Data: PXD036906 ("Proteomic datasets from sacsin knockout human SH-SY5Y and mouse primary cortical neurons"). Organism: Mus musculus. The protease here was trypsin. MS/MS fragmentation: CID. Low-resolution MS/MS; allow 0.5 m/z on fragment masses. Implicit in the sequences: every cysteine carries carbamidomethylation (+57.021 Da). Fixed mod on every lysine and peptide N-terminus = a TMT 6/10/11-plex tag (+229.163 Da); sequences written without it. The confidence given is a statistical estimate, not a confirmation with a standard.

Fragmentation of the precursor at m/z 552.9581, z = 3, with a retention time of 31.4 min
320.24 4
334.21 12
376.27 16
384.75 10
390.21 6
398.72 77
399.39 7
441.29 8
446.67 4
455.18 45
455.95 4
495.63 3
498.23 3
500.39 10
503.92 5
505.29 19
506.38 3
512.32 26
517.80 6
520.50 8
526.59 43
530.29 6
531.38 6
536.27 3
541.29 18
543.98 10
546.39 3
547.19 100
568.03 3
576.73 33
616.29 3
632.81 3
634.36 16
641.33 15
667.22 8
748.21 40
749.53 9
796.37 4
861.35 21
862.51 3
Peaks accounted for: 376.27 (y1 +K), 505.29 (y2 +E), 634.36 (y3 +E), 748.21 (y4 +N), 861.35 (y5 +I), 530.29 (b3 +DAN), 667.22 (b4 +H), 334.21 (b4²⁺), 796.37 (b5 +E), 398.72 (b5²⁺), 455.18 (b6²⁺ +I), 576.73 (b8²⁺ +NE), 641.33 (b9²⁺ +E), 616.29 (y3-H2O), 512.32 (b7²⁺ or b3-H2O), 547.19 (parent-H2O³⁺), 506.38 (y2 isotope), 862.51 (y5 isotope)
Top candidate: DANHEINEEK
Probability: 99%
Formula: C64[13C]8H115N17[15N]2O25
Calculated monoisotopic mass: 1655.8521 Da
Share of listed intensity explained: 72%
Bonds covered: 7 of 9
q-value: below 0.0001
From protein: Kalirin (Kalrn, A2CG49)
Organism: Mus musculus